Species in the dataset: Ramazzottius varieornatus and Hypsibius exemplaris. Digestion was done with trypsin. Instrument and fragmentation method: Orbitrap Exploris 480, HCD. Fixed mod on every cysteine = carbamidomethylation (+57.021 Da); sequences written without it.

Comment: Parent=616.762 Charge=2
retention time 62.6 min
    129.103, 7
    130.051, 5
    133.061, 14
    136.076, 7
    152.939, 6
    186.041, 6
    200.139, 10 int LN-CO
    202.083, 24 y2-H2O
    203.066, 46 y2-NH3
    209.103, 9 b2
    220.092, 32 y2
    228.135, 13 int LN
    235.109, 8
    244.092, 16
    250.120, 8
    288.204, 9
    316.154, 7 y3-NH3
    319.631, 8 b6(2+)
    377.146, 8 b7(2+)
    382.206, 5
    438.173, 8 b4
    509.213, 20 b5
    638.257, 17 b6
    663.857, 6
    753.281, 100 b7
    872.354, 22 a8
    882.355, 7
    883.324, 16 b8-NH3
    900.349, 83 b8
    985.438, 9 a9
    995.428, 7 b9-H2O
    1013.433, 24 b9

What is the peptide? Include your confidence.
HADNAEDFLNS
Certainty: very high
Runners-up: none

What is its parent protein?
Vitellogenin domain-containing protein (RvY_01091-1, A0A1D1UL60, Ramazzottius varieornatus), residues 2837 to 2847.